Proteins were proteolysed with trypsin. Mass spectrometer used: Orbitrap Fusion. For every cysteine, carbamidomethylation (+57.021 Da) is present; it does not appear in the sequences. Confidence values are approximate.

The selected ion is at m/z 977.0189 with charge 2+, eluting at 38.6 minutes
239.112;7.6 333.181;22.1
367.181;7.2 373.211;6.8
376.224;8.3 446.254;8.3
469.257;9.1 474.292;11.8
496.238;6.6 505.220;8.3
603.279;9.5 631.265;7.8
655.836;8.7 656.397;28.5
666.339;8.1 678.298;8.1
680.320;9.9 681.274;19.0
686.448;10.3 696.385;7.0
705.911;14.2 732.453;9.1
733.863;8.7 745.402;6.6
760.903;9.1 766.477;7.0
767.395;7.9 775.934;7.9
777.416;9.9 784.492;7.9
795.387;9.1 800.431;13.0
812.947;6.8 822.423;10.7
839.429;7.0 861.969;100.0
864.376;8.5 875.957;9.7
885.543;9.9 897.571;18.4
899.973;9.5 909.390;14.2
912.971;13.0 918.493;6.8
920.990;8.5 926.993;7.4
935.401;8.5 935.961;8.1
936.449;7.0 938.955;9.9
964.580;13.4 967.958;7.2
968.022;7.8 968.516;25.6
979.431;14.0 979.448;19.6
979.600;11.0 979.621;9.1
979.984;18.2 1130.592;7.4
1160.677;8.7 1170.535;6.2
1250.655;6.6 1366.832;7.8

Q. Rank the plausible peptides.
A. TEPSEHLDFIKPLLEGK
ID confidence: almost certain

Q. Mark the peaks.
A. 861.969 = y15++ | 656.397 = y6+ | 968.516 = prec-NH3++ | 333.181 = y3+ | 681.274 = b6+ | 897.571 = y8+ | 909.390 = b8+ | 446.254 = y4+ | 784.492 = y7+ | 968.022 = prec-H2O++ | 766.477 = y7-H2O+ | 745.402 = b13-H2O++